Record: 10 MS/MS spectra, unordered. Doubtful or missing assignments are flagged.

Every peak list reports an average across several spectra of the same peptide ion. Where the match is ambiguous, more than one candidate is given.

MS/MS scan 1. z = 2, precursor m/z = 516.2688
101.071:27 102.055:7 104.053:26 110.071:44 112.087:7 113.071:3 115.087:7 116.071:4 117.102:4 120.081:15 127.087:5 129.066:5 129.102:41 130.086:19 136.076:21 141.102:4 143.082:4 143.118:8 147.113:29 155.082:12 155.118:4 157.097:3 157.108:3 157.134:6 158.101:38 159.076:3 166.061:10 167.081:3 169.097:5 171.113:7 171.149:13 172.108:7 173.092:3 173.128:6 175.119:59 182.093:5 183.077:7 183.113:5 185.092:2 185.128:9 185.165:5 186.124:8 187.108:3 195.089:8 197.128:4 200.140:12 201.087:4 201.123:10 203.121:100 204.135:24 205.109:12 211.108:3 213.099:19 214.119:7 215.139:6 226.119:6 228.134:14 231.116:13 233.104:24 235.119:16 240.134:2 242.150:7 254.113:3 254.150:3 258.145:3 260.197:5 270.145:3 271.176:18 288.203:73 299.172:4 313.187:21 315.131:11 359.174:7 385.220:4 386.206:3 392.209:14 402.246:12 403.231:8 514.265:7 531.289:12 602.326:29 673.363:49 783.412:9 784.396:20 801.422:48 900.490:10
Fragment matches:
175.119 → y1
288.203 → y2
403.231 → y3
531.289 → y4
602.326 → y5
673.363 → y6
801.422 → y7
900.490 → y8
231.116 → b2
359.174 → b3
157.108 → y1-H2O
271.176 → y2-NH3
385.220 → y3-H2O
386.206 → y3-NH3
514.265 → y4-NH3
784.396 → y7-NH3
203.121 → a2
115.087 → internal AA-CO
143.082 → internal AA
200.140 → internal VQ-CO
228.134 → internal VQ
299.172 → internal VQA
315.131 → internal AQN[Deamidated]
101.071 → immonium Q
104.053 → immonium M
112.087 → immonium R-NH3
Proposed peptides:
* MVQAAQN[Deamidated]LR	99%
Matched intensity: 49% | Protein's organism: Escherichia coli

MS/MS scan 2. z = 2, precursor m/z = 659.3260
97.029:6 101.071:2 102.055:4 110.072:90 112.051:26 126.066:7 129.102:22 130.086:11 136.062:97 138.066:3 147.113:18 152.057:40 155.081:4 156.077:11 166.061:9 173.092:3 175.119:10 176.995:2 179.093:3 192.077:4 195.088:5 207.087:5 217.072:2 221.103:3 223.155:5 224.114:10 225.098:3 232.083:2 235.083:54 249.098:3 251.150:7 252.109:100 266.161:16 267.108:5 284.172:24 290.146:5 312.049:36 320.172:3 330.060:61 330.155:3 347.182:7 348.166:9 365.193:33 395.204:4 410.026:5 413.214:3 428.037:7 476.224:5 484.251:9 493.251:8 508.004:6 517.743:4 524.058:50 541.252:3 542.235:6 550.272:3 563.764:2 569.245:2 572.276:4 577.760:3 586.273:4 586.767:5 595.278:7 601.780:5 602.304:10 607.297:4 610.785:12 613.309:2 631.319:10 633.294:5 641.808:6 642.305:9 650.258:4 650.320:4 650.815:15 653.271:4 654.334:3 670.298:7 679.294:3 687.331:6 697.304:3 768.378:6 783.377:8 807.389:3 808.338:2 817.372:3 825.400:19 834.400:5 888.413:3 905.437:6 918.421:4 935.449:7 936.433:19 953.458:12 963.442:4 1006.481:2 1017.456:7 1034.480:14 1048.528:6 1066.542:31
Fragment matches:
147.113 → y1
284.172 → y2
413.214 → y3
484.251 → y4
631.319 → y5
768.378 → y6
825.400 → y7
953.458 → y8
1066.542 → y9
602.304 → y10^2+
252.109 → b2
365.193 → b3
493.251 → b4
550.272 → b5
687.331 → b6
834.400 → b7
905.437 → b8
1034.480 → b9
517.743 → b9^2+
586.273 → b10^2+
129.102 → y1-H2O
130.086 → y1-NH3
266.161 → y2-H2O
395.204 → y3-H2O
613.309 → y5-H2O
807.389 → y7-H2O
935.449 → y8-H2O
936.433 → y8-NH3
1048.528 → y9-H2O
235.083 → b2-NH3
347.182 → b3-H2O
348.166 → b3-NH3
476.224 → b4-NH3
817.372 → b7-NH3
888.413 → b8-NH3
1017.456 → b9-NH3
577.760 → b10-NH3^2+
224.114 → a2
1006.481 → a9
650.320 → prec-H2O^2+
650.815 → prec-NH3^2+
195.088 → internal GH
223.155 → internal HL-CO
249.098 → internal EH-H2O
251.150 → internal HL
267.108 → internal EH
101.071 → immonium Q
102.055 → immonium E
110.072 → immonium H
586.767 → b10^2+ isotope
Proposed peptides:
* NHLQGHFAEHK	99%
Matched intensity: 56% | Protein's organism: Escherichia coli

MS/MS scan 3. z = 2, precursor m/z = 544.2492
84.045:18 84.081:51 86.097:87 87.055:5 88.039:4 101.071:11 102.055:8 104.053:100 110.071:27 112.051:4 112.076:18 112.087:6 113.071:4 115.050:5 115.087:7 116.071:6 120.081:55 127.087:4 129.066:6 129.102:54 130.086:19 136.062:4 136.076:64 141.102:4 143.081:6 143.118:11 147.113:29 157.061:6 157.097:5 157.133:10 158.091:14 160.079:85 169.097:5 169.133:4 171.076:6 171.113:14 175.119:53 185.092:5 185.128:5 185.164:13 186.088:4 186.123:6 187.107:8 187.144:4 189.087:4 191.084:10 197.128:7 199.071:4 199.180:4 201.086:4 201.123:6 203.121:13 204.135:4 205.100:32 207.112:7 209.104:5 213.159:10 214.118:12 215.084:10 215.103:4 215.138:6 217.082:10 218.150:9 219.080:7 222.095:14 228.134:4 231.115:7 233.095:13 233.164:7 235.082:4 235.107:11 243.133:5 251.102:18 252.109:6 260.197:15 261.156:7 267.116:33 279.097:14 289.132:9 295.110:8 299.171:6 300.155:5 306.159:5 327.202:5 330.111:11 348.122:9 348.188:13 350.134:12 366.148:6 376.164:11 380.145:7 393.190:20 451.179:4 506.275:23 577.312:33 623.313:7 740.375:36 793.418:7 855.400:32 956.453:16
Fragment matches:
175.119 → y1
306.159 → y2
393.190 → y3
506.275 → y4
577.312 → y5
740.375 → y6
855.400 → y7
956.453 → y8
233.095 → b2
348.122 → b3
158.091 → y1-NH3
289.132 → y2-NH3
376.164 → y3-NH3
215.084 → b2-H2O
330.111 → b3-H2O
205.100 → a2
348.188 → internal YAI
350.134 → internal DYA
380.145 → internal TDY
451.179 → internal TDYA
86.097 → immonium L/I
88.039 → immonium D
104.053 → immonium M
112.087 → immonium R-NH3
136.076 → immonium Y
Proposed peptides:
* MTDYAISMR	99%
Matched intensity: 43%

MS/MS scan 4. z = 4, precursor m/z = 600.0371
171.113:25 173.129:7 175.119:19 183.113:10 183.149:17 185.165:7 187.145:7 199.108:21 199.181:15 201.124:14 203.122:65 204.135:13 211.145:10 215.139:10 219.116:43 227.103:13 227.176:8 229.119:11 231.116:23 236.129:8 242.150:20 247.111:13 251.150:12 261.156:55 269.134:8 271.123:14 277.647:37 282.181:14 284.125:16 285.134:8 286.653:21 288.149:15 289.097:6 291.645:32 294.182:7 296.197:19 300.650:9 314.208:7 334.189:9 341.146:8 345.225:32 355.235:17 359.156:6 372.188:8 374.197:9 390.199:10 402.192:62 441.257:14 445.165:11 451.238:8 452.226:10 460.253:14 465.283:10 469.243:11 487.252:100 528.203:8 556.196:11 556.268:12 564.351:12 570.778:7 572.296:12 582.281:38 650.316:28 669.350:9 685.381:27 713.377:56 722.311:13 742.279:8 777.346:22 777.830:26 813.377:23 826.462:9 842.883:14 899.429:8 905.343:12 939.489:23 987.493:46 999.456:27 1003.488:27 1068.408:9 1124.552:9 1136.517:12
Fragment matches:
204.135 → y2
261.156 → y3
390.199 → y4
487.252 → y5
650.316 → y6
813.377 → y7
999.456 → y8
1136.517 → y9
722.311 → y11^2+
842.883 → y13^2+
899.429 → y14^2+
288.149 → b2
402.192 → b3
300.650 → b5^2+
713.377 → b6
826.462 → b7
372.188 → y4-H2O
469.243 → y5-H2O
777.830 → y12-NH3^2+
1124.552 → y18-H2O^2+
271.123 → b2-NH3
582.281 → b5-H2O
291.645 → b5-H2O^2+
374.197 → a3
685.381 → a6
171.113 → internal PT-CO
187.145 → internal TL-CO
199.108 → internal PT
199.181 → internal LL-CO
215.139 → internal TL
227.103 → internal PE
227.176 → internal LL
242.150 → internal LQ
284.125 → internal PEG
285.134 → internal FH
289.097 → internal QC[Carbamidomethyl]
341.146 → internal PEGG
355.235 → internal LLQ
445.165 → internal C[Carbamidomethyl]FH
Proposed peptides:
* MRNPTLLQC[Carbamidomethyl]FHWYYPEGGK	99%
Matched intensity: 54% | Protein's organism: Escherichia coli

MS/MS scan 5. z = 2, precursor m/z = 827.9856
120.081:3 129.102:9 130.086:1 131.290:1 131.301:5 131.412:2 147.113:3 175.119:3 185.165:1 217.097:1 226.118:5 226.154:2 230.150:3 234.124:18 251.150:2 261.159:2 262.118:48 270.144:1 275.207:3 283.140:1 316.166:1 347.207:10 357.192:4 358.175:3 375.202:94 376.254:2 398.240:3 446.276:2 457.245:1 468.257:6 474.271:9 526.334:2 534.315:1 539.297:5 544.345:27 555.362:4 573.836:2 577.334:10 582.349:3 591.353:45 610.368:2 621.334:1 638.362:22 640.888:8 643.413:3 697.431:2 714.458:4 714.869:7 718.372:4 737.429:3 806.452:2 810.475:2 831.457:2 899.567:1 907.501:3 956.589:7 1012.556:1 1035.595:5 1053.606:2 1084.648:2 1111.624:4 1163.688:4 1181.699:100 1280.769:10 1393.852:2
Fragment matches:
147.113 → y1
1181.699 → y12
591.353 → y12^2+
1280.769 → y13
640.888 → y13^2+
1393.852 → y14
697.431 → y14^2+
262.118 → b2
375.202 → b3
474.271 → b4
1053.606 → b11
129.102 → y1-H2O
130.086 → y1-NH3
1163.688 → y12-H2O
582.349 → y12-H2O^2+
357.192 → b3-H2O
358.175 → b3-NH3
457.245 → b4-NH3
1035.595 → b11-H2O
234.124 → a2
347.207 → a3
446.276 → a4
261.159 → internal FL
120.081 → immonium F
Proposed peptides:
* NFLVGPVVVAGGELRK	85%
Matched intensity: 70%

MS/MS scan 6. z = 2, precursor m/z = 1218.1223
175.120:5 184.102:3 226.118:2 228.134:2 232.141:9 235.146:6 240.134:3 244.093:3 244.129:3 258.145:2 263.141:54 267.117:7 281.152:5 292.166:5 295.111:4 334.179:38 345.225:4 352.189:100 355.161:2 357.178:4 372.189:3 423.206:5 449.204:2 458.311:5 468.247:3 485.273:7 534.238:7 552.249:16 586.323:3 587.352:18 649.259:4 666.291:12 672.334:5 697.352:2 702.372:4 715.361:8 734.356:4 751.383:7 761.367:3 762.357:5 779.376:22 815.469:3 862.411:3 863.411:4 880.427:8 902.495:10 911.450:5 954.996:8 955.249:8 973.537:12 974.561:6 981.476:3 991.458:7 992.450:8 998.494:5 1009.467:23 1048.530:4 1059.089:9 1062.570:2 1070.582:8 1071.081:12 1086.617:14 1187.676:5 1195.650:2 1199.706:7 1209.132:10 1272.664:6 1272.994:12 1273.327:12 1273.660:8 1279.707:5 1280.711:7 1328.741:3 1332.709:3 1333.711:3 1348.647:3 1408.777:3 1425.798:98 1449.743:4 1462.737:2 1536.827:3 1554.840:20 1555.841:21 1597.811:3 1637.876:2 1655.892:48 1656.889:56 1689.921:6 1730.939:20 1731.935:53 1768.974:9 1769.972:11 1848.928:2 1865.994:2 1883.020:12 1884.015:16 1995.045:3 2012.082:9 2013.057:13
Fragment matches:
175.120 → y1
232.141 → y2
345.225 → y3
458.311 → y4
587.352 → y5
702.372 → y6
815.469 → y7
902.495 → y8
973.537 → y9
1086.617 → y10
1199.706 → y11
1328.741 → y12
1425.798 → y13
1554.840 → y14
1655.892 → y15
1768.974 → y16
1884.015 → y17
2013.057 → y18
1071.081 → y19^2+
295.111 → b2
423.206 → b3
552.249 → b4
1462.737 → b12
1408.777 → y13-NH3
1536.827 → y14-H2O
1637.876 → y15-H2O
1865.994 → y17-H2O
1995.045 → y18-H2O
1062.570 → y19-NH3^2+
534.238 → b4-H2O
649.259 → b5-H2O
762.357 → b6-H2O
863.411 → b7-H2O
992.450 → b8-H2O
267.117 → a2
1209.132 → prec-H2O^2+
1555.841 → y14 isotope
1656.889 → y15 isotope
1769.972 → y16 isotope
Proposed peptides:
* MYKEN[Deamidated]ITEPEILASLDELIGR	99%
Matched intensity: 46% | Protein's organism: Escherichia coli

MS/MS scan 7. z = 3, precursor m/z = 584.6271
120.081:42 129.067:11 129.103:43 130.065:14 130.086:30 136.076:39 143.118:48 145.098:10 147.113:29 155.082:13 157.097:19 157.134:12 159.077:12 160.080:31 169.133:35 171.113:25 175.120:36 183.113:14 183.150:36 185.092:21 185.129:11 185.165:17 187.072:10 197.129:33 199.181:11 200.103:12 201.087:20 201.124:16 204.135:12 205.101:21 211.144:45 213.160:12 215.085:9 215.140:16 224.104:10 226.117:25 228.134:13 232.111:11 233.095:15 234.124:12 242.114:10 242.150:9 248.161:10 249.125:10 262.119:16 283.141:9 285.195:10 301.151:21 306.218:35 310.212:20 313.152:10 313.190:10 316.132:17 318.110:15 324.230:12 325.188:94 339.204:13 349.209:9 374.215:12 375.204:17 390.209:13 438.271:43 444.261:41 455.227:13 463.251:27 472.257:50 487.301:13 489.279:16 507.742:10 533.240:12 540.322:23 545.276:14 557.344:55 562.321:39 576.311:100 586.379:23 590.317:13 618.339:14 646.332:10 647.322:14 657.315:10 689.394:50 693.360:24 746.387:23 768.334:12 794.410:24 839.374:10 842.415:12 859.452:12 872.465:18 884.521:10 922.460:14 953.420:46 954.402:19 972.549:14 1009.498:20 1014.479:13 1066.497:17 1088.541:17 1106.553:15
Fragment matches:
147.113 → y1
248.161 → y2
349.209 → y3
463.251 → y4
562.321 → y5
693.360 → y6
794.410 → y7
922.460 → y9
1009.498 → y10
1106.553 → y11
233.095 → b2
533.240 → b5
129.103 → y1-H2O
130.086 → y1-NH3
1088.541 → y11-H2O
215.085 → b2-H2O
316.132 → b3-H2O
205.101 → a2
Proposed peptides:
* MTTAQLPSGATMVNTTK	99%
Matched intensity: 18% | Protein's organism: Escherichia coli

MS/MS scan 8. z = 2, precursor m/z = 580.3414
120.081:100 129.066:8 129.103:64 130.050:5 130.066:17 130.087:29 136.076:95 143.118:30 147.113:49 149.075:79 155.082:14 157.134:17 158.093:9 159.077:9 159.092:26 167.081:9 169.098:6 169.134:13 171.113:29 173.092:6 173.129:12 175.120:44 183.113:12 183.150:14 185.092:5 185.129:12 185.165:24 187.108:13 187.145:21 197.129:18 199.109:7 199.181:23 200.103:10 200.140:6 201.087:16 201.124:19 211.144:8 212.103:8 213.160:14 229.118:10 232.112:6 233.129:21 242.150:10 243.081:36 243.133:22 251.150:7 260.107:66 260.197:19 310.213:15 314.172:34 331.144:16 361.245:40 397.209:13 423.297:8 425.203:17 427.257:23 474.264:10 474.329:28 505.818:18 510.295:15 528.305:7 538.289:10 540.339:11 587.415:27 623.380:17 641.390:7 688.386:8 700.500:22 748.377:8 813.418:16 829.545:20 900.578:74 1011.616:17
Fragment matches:
147.113 → y1
260.197 → y2
361.245 → y3
474.329 → y4
587.415 → y5
700.500 → y6
829.545 → y7
900.578 → y8
260.107 → b2
331.144 → b3
129.103 → y1-H2O
130.087 → y1-NH3
1011.616 → y9-NH3
505.818 → y9-H2O^2+
243.081 → b2-NH3
232.112 → a2
314.172 → internal AEI
427.257 → internal AEIL
Proposed peptides:
* MQAEILLTLK	99%
Matched intensity: 37% | Protein's organism: Escherichia coli

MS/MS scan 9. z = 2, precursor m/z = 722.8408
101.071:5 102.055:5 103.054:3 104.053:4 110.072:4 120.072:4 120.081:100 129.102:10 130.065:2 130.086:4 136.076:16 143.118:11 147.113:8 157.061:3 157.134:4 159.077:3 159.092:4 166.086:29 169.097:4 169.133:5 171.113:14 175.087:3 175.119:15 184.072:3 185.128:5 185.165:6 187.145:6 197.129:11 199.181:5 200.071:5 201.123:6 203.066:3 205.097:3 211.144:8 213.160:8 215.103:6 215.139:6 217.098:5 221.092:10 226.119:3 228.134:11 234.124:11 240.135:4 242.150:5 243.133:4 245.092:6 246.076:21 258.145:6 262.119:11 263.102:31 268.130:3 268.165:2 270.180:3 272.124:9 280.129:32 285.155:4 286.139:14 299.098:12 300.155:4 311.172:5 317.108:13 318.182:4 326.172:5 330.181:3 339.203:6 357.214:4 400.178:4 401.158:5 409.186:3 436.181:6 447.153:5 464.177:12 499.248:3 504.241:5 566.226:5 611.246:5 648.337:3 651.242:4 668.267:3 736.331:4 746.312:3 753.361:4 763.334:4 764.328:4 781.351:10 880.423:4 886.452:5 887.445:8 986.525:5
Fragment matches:
166.086 → y1
280.129 → y2
317.108 → b3
464.177 → b4
611.246 → b5
668.267 → b6
781.351 → b7
880.423 → b8
262.119 → y2-H2O
263.102 → y2-NH3
184.072 → b2-H2O
299.098 → b3-H2O
447.153 → b4-NH3
651.242 → b6-NH3
763.334 → b7-H2O
764.328 → b7-NH3
436.181 → a4
753.361 → a7
270.180 → internal GLV
272.124 → internal VDG
285.155 → internal GLN
286.139 → internal DGL
318.182 → internal FGL
400.178 → internal DGLN
120.081 → immonium F
Proposed peptides:
* NSN[Deamidated]FFGLVDGLNF	70%
* N[Deamidated]SNFFGLVDGLNF	30%
The fragments leave the site open.
Protein's organism: Escherichia coli

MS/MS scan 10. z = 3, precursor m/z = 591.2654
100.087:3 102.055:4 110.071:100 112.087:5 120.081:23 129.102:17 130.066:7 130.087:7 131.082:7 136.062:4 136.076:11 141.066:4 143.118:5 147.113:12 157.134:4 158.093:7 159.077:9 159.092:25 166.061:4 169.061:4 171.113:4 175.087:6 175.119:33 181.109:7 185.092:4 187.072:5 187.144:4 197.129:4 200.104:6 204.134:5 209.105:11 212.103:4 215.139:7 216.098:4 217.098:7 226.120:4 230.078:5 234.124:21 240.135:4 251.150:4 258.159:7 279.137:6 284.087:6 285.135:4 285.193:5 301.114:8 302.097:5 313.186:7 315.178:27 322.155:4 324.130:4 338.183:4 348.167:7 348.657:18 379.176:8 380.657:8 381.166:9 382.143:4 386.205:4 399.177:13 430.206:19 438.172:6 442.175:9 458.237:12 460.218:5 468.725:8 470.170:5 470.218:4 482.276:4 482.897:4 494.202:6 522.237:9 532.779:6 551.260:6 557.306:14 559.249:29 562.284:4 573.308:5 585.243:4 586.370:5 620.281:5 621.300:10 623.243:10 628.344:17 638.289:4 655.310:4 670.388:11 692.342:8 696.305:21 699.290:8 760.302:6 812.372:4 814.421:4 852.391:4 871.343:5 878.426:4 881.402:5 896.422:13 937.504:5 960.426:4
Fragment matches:
175.119 → y1
322.155 → y2
379.176 → y3
494.202 → y4
623.243 → y5
760.302 → y6
380.657 → y6^2+
960.426 → y8
399.177 → b3
470.218 → b4
585.243 → b5
699.290 → b6
812.372 → b7
158.093 → y1-NH3
258.159 → y2-CH4SO
315.178 → y3-CH4SO
430.206 → y4-CH4SO
559.249 → y5-CH4SO
696.305 → y6-CH4SO
348.657 → y6-CH4SO^2+
896.422 → y8-CH4SO
381.166 → b3-H2O
881.402 → b8-H2O
234.124 → a2
284.087 → internal EN[Deamidated]G-H2O
301.114 → internal ADN
302.097 → internal EN[Deamidated]G
324.130 → internal HAD
338.183 → internal SLH
438.172 → internal HADN
102.055 → immonium E
110.071 → immonium H
112.087 → immonium R-NH3
120.081 → immonium F
Proposed peptides:
* NFHADNLSLHEN[Deamidated]GM[Oxidation]R	99%
Matched intensity: 51% | Protein's organism: Escherichia coli

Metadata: The sample was taken from Escherichia coli. MS/MS fragmentation: HCD.